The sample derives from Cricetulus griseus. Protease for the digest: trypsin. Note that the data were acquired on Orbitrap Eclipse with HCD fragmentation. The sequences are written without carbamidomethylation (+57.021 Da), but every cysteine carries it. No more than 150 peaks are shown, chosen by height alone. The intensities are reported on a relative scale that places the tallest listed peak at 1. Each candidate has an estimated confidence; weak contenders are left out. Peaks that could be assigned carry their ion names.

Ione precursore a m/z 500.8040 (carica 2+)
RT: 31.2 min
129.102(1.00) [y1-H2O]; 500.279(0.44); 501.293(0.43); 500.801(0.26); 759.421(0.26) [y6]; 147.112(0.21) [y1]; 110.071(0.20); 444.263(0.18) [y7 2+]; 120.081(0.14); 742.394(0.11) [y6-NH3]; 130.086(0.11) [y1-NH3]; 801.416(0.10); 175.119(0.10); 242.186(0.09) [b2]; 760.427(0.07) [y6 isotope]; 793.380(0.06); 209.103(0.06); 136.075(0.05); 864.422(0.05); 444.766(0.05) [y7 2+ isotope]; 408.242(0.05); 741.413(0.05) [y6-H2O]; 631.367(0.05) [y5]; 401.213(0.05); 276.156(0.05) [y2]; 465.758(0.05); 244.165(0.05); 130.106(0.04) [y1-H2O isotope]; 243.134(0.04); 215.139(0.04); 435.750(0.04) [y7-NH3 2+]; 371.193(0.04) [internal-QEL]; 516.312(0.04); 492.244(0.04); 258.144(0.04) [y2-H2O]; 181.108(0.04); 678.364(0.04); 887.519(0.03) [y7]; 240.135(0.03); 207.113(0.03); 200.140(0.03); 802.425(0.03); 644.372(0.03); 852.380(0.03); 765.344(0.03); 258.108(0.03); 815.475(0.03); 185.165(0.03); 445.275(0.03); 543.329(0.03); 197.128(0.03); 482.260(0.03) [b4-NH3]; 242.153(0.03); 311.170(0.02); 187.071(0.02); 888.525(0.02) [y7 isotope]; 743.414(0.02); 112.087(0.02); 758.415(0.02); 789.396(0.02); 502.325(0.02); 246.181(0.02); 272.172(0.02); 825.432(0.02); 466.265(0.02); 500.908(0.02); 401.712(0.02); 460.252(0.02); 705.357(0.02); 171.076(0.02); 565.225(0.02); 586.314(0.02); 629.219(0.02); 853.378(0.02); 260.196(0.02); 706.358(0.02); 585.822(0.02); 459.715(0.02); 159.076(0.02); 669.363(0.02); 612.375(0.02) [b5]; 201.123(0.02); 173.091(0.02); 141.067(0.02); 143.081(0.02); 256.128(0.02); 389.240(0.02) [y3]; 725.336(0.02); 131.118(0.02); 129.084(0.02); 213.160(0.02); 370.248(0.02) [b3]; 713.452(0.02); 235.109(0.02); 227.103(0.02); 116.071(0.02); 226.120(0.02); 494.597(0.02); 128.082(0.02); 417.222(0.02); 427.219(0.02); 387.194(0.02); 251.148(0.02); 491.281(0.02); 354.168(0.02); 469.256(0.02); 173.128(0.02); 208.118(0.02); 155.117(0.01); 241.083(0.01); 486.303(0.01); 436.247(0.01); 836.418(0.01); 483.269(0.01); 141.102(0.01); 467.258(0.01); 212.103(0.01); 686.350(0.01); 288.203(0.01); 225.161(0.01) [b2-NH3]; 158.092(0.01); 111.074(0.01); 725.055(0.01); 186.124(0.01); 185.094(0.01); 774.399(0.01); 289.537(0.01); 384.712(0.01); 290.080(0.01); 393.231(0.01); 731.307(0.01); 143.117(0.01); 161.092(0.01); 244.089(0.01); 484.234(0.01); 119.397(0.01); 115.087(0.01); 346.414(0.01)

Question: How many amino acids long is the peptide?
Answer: The peptide has 8 residues.

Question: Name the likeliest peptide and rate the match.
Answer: LKQELLEK
ID confidence: 99%

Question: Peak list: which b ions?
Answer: b2, b3 and b5.

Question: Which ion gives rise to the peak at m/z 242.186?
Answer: m/z 242.186 is labelled b2, which refers to the first 2 residues (LK), charge 1+.